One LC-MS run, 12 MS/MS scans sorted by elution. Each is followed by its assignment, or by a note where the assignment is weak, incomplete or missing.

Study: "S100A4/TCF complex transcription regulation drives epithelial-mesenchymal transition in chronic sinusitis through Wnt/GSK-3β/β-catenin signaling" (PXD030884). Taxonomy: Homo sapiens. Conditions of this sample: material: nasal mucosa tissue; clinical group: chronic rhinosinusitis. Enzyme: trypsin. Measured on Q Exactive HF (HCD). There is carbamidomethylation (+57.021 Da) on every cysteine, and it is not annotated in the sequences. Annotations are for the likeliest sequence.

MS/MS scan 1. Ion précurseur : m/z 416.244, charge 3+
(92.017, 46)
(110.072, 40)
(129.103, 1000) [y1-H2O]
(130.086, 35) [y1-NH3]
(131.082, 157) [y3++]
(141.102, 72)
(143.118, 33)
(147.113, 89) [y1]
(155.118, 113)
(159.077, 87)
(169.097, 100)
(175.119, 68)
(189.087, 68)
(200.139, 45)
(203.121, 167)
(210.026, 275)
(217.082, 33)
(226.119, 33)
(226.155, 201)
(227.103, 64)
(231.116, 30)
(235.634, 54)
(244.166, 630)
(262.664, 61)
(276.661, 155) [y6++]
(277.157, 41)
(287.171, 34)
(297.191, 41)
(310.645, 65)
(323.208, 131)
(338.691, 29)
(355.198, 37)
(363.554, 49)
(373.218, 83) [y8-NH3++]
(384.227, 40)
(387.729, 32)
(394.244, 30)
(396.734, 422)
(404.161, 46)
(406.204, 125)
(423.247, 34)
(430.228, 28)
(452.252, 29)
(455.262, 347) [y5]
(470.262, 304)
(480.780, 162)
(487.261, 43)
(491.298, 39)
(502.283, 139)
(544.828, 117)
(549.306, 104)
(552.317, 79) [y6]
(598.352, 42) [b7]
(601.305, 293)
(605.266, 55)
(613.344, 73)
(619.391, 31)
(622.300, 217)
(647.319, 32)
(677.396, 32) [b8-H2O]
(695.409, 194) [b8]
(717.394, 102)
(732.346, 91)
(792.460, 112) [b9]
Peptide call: GGGLSLLPPPPGGK - 90%
Intensity explained: 31%
From protein: Adaptin ear-binding coat-associated protein 1 (NECAP1, Q8NC96)
Residues: 181-194
Species: Homo sapiens

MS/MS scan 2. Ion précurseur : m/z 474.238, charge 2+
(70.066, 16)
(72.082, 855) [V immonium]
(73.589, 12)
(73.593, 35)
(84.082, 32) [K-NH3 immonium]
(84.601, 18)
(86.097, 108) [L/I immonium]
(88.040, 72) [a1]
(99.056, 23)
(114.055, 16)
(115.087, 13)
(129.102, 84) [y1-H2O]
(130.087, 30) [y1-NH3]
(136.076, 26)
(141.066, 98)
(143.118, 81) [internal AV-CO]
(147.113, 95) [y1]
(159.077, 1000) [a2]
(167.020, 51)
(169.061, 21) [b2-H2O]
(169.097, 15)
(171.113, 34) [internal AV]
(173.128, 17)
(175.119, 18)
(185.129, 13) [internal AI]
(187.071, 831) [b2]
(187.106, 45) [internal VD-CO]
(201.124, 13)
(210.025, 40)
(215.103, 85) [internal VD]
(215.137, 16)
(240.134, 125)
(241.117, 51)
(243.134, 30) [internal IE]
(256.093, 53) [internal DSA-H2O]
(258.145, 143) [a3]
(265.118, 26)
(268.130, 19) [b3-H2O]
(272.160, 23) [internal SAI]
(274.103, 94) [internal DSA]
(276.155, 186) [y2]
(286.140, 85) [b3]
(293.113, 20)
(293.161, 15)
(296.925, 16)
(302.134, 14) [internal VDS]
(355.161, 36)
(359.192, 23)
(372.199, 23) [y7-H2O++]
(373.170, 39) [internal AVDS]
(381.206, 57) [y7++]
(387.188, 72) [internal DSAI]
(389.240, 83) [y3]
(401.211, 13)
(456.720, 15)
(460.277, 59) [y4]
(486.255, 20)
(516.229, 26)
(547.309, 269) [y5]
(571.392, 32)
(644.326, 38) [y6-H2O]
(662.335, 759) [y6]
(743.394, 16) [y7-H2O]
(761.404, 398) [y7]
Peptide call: DAVDSAIEK - 99%
Intensity explained: 87%
From protein: Stromelysin-2 (MMP10, P09238)
Residues: 127-135
Species: Homo sapiens

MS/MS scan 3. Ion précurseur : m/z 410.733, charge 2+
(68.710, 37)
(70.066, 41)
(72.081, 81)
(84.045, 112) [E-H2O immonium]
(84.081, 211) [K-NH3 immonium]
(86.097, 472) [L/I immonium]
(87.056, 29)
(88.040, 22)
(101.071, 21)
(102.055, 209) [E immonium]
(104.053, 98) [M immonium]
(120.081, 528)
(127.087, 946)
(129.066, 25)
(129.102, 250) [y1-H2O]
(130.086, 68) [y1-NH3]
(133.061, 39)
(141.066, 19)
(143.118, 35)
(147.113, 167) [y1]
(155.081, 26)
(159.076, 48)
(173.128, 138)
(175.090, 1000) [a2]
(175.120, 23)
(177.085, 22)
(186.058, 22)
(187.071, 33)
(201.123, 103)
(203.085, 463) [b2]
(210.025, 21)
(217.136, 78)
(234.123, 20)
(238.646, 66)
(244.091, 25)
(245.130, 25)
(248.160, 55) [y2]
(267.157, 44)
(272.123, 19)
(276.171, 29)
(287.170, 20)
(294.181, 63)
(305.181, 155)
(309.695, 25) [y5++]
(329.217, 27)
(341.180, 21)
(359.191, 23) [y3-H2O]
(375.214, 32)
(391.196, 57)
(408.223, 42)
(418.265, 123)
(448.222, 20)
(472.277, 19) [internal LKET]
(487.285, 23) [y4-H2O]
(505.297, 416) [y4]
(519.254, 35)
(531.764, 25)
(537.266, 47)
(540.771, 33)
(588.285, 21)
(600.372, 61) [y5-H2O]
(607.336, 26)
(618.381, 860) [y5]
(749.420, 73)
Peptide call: MALKETK - 65%; or AMLKETK - 10%
The peaks leave doubt about the order of one residue pair.

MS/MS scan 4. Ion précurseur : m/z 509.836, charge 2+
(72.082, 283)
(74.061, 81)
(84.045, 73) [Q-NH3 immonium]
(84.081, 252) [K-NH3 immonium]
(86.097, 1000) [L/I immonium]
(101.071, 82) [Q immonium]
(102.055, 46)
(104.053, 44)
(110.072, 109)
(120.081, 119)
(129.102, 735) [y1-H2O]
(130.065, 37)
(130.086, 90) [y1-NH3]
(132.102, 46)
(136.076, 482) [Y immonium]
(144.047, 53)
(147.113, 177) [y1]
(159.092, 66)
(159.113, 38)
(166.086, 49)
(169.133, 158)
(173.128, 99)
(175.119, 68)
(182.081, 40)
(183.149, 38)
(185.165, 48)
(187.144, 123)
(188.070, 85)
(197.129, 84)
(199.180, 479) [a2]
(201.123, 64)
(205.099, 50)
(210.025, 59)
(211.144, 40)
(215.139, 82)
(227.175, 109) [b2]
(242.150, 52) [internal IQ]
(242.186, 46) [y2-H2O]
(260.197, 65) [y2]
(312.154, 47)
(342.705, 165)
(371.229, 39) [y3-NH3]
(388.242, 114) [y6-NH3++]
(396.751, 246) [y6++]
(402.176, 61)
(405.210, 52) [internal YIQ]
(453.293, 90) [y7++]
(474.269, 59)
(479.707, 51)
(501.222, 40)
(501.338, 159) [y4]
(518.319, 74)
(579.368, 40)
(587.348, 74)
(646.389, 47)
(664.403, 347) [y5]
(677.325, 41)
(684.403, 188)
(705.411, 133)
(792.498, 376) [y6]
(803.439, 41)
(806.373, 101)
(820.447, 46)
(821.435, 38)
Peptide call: LIKYIQIK - 99%
Intensity explained: 61%
From protein: Periostin (POSTN, Q15063)
Residues: 647-654
Species: Homo sapiens

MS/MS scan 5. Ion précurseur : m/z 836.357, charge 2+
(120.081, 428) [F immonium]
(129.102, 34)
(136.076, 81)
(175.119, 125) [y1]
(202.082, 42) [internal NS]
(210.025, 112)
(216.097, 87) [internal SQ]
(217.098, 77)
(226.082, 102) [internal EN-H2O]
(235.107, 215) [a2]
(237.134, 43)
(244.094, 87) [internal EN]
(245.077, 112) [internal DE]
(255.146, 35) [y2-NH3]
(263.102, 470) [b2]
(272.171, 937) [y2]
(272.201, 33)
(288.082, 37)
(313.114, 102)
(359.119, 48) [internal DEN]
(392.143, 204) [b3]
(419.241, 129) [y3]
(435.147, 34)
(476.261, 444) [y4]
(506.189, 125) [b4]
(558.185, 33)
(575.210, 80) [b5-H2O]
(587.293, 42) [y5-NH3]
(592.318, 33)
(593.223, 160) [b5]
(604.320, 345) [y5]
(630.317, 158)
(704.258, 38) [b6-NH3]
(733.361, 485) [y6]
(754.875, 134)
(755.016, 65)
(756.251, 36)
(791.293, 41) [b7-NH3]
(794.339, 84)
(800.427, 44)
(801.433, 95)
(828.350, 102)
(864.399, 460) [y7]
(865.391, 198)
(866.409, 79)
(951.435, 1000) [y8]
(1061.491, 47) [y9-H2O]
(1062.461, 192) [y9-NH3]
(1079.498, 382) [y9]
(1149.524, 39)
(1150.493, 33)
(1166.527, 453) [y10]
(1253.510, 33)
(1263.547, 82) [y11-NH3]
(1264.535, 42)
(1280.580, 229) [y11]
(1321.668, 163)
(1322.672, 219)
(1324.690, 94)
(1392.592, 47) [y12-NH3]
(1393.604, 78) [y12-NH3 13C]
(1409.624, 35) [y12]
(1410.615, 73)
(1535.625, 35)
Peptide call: FDENSQSMEQGFPR - 99%
Intensity explained: 77%
From protein: Stromelysin-2 (MMP10, P09238)
Residues: 410-423
Species: Homo sapiens

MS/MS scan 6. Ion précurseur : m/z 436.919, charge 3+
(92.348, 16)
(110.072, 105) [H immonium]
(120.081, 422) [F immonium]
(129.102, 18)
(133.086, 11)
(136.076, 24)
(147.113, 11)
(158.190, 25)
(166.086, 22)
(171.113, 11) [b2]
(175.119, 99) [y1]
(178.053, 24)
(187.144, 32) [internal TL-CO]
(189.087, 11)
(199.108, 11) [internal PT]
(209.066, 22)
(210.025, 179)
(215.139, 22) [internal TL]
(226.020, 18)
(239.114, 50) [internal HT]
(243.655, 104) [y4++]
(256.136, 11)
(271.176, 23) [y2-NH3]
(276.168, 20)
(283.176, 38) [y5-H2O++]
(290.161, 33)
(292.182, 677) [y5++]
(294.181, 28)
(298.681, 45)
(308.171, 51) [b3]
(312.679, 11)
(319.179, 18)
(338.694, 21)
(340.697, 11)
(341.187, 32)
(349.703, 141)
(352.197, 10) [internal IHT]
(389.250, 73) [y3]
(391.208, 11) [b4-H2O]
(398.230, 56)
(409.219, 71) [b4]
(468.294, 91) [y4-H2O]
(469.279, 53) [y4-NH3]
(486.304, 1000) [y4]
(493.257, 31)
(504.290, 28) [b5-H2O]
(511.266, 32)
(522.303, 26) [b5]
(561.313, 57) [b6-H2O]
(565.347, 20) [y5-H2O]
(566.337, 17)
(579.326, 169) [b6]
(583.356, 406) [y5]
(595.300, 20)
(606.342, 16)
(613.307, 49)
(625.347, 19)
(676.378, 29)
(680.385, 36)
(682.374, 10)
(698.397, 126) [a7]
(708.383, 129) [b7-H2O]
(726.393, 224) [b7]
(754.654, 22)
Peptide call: GIHTLGFPPTIR - 99%
Intensity explained: 79%
From protein: Stromelysin-2 (MMP10, P09238)
Residues: 374-385
Species: Homo sapiens

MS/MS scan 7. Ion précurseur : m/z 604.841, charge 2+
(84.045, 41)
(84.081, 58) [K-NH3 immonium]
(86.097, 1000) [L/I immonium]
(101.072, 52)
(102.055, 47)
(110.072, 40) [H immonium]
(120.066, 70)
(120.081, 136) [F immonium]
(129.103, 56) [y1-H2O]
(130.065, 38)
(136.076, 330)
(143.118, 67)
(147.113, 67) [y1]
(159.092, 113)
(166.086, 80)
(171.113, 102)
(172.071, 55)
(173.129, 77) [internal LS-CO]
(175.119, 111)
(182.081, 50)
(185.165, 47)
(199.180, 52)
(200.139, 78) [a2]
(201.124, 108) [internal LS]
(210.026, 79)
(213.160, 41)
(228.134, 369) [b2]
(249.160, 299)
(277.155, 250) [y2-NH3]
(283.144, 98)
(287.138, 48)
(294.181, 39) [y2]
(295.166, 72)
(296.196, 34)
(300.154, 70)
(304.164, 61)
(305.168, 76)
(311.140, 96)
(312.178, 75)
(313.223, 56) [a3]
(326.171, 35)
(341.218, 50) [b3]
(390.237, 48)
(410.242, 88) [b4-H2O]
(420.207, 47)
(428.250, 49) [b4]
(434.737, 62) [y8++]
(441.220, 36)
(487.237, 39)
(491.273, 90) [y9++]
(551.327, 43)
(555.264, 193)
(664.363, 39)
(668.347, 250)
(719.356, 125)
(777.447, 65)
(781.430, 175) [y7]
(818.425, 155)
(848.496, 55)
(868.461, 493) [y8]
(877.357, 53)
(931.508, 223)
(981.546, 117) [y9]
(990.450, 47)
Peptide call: NLLSVGHPPFK - 90%
Intensity explained: 48%
From protein: Zinc finger protein 226 (ZNF226, Q9NYT6)
Residues: 43-53
Species: Homo sapiens

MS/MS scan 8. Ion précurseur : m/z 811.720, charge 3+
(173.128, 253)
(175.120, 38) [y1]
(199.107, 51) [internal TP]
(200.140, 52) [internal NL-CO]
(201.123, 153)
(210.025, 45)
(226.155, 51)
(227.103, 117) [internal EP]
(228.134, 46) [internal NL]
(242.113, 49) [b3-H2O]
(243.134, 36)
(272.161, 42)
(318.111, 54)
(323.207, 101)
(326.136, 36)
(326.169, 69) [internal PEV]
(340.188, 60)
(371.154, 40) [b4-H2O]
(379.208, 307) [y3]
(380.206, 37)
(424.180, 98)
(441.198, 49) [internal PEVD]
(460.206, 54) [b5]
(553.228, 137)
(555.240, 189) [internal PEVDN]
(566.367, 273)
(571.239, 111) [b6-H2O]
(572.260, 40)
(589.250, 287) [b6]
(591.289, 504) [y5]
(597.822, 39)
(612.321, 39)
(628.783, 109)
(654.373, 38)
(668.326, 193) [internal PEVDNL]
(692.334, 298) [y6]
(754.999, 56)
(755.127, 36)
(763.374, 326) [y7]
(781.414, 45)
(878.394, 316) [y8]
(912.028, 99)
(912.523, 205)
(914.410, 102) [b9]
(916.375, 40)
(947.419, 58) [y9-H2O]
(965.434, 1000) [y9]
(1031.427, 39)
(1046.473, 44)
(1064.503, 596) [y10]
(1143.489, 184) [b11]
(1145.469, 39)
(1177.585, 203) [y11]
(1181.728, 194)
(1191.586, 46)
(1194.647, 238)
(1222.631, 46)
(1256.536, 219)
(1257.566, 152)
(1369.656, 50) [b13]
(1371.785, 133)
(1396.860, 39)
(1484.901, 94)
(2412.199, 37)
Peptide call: ASTEAEPEVDNLLVSDATPDGFR - 99%
Intensity explained: 61%
From protein: Isoform 5 of Tenascin (TNC, P24821-5)
Residues: 1069-1091
Species: Homo sapiens

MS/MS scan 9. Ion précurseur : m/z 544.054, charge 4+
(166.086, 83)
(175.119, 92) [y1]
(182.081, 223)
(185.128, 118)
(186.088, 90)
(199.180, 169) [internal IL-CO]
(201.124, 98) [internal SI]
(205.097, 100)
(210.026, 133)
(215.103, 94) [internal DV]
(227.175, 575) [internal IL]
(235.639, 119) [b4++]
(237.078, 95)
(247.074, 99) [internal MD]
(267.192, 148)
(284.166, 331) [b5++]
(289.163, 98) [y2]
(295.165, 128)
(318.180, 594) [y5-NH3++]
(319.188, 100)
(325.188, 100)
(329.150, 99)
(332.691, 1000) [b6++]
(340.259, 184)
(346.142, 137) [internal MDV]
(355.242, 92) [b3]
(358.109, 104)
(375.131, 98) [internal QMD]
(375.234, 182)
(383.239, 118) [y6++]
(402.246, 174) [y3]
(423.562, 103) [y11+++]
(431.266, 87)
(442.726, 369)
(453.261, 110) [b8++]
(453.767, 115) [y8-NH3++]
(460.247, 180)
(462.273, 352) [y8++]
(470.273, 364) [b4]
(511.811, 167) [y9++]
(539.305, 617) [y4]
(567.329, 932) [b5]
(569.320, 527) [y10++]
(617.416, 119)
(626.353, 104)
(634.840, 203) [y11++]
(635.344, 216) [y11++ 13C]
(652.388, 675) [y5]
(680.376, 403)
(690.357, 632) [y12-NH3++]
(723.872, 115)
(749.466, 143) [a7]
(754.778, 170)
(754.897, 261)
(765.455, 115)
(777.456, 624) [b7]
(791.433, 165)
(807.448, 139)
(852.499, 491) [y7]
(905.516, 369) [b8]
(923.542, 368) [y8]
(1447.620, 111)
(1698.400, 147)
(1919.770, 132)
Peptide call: VVRDPPLQMDVASILHLNR - 99%
Intensity explained: 71%
From protein: Pappalysin-1 (PAPPA, Q13219)
Residues: 888-906
Species: Homo sapiens

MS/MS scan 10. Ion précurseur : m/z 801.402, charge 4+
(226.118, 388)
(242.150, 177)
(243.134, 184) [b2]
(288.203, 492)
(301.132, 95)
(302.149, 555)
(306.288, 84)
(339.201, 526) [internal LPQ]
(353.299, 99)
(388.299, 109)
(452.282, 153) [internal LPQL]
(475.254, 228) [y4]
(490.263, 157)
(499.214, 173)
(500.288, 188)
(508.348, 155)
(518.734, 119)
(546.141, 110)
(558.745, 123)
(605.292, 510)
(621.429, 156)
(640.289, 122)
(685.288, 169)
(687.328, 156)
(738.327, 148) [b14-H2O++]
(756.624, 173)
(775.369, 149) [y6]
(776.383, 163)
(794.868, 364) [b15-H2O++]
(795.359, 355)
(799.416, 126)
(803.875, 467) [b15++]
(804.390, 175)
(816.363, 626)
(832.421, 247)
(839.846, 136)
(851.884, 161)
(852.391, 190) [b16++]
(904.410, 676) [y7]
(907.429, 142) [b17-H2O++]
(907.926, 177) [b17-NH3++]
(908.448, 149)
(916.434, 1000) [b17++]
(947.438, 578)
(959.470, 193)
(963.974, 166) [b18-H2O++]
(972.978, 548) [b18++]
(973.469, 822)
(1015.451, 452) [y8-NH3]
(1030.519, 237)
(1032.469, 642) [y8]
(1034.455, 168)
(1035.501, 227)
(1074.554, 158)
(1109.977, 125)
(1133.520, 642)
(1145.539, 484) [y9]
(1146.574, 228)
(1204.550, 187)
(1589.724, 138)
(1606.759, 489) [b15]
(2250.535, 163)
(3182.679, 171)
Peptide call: EILSDMETHGAHTALPQLLLQENWDNVK - 90%
Intensity explained: 41%
From protein: Pappalysin-1 (PAPPA, Q13219)
Residues: 267-294
Species: Homo sapiens

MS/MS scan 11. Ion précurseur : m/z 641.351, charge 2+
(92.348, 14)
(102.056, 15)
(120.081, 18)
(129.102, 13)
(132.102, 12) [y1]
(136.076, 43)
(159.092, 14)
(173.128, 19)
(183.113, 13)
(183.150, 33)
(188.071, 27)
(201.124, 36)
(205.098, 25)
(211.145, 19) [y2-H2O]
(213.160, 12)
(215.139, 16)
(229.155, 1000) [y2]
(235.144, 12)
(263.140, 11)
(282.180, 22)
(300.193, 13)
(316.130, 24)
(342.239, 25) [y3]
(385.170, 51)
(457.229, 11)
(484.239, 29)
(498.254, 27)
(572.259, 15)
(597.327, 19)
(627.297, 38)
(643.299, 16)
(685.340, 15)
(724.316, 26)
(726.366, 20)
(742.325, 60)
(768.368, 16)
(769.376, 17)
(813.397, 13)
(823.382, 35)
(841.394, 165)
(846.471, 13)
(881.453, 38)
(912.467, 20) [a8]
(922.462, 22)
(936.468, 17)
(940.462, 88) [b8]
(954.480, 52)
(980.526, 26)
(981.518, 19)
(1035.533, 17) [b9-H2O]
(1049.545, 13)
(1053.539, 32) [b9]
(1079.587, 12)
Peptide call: KTRHNSTDLPL - 90%
Intensity explained: 51%
From protein: Fibroblast growth factor receptor substrate 3 (FRS3, O43559)
Residues: 482-492
Species: Homo sapiens

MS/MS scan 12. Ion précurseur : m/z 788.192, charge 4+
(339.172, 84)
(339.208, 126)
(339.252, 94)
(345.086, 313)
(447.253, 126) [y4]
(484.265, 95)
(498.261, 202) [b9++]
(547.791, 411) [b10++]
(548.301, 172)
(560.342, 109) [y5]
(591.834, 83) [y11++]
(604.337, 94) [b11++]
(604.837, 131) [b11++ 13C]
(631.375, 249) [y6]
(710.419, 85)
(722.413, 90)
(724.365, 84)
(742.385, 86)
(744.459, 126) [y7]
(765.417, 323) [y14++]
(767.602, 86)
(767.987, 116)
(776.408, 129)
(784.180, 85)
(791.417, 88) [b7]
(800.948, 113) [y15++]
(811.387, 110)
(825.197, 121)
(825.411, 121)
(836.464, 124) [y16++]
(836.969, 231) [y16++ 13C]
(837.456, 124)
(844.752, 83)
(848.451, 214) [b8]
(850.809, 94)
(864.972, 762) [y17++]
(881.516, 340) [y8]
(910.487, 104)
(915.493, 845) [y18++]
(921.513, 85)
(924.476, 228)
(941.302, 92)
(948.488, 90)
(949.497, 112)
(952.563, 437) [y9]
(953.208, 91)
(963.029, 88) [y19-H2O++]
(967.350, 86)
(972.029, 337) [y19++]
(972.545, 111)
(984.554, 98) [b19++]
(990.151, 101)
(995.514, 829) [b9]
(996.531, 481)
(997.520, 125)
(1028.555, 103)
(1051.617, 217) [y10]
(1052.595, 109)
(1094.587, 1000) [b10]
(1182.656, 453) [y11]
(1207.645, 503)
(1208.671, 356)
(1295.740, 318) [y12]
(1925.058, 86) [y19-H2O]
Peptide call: AVLSKEYGFVLLTGAASFIMVAHLAINVSK - 99%
Intensity explained: 62%
From protein: Glutathione S-transferase 3, mitochondrial (MGST3, O14880)
Residues: 2-31
Species: Homo sapiens